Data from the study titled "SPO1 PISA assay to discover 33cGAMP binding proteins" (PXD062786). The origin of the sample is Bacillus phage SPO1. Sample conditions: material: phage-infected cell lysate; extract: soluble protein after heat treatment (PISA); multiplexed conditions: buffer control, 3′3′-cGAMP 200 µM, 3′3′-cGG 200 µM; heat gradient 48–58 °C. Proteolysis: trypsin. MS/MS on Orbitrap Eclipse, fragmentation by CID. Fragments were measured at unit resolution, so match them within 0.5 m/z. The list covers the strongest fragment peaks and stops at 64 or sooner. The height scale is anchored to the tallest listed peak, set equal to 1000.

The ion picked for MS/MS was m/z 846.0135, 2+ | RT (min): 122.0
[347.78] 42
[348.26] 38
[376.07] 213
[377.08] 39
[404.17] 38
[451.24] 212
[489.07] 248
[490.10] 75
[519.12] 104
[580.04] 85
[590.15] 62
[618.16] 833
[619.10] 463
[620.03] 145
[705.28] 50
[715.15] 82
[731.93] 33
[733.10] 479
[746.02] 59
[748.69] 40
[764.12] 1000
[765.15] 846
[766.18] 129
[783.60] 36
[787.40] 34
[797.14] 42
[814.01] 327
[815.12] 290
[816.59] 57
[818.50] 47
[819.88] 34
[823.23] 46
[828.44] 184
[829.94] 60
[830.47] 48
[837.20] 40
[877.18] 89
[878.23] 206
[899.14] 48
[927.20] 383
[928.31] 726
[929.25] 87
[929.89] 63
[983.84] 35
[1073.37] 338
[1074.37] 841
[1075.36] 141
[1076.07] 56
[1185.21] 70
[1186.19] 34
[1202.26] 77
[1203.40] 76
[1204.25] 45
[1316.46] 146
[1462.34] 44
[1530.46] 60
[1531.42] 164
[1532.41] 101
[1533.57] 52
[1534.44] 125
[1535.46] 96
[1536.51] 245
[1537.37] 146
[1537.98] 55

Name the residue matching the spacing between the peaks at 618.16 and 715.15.
The difference is 96.99, which corresponds to proline (P), residue mass 97.05.

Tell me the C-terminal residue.
K, that is, lysine.

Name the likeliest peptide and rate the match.
(+304.21)-ALEPVIPSEK(+304.21)
Probability correct: 0.99
Competing matches: none

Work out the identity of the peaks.
376.07 → b1
377.08 → b1 13C
451.24 → y1
489.07 → b2
490.10 → b2 13C
580.04 → y2
590.15 → a3
618.16 → b3
715.15 → b4
764.12 → y4
814.01 → b5
877.18 → y5
927.20 → b6
1073.37 → y7
1202.26 → y8

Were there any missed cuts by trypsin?
The peptide contains none.

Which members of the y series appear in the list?
y1, y2, y4, y5, y7 and y8.